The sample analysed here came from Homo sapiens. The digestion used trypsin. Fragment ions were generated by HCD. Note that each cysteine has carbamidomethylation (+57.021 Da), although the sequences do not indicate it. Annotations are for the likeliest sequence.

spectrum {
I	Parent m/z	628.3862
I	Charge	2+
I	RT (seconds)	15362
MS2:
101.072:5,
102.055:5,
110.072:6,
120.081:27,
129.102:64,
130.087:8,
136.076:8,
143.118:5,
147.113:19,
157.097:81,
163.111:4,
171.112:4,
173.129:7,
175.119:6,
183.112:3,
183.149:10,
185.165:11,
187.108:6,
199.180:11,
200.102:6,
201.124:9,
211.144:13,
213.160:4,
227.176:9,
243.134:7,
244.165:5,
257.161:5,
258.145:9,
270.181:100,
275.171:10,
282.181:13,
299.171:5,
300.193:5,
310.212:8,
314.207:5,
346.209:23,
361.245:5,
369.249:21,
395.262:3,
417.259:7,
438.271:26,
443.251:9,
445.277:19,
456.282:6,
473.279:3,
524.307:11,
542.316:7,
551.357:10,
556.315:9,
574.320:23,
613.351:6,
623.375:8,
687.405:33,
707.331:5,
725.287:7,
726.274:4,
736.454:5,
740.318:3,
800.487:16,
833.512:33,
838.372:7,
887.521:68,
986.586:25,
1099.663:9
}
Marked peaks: y1 at 147.113 | y2 at 275.171 | y3 at 346.209 | y4 at 445.277 | y5 at 574.320 | y6 at 687.405 | y7 at 800.487 | y8 at 887.521 | y9 at 986.586 | y10 at 1099.663 | b1 at 157.097 | b2 at 270.181 | b3 at 369.249 | b4 at 456.282 | y1-NH3 at 130.087 | y2-H2O at 257.161 | y2-NH3 at 258.145 | y5-H2O at 556.315 | b4-H2O at 438.271 | b5-H2O at 551.357 | a1 at 129.102 | VA-CO internal at 143.118 | VA internal at 171.112 | SL-CO internal at 173.129 | SL-H2O internal at 183.112 | LV-CO internal at 185.165 | VS internal at 187.108 | LI-CO internal at 199.180 | AQ internal at 200.102 | SL internal at 201.124 | LV internal at 213.160 | LI internal at 227.176 | IE internal at 243.134 | LVS-H2O internal at 282.181 | VAQ internal at 299.171 | LVS internal at 300.193 | SLI internal at 314.207 | SLIE internal at 443.251 | Imm-Q at 101.072 | Imm-E at 102.055
ID: [+43.0058]-ILVSLIEVAQK (99%)
Mods: carbamylation on the N-terminus
Molecular formula: C57H102N14O17
Theoretical neutral mass: 1254.7547 Da
Bond coverage: 10 of 10
Protein: Ubiquitin-associated domain-containing protein 1 (UBAC1, Q9BSL1)
Location: 155-165
Taxon: Homo sapiens
Observed mass: 1254.758 Da
Residues whose order the peaks leave open: none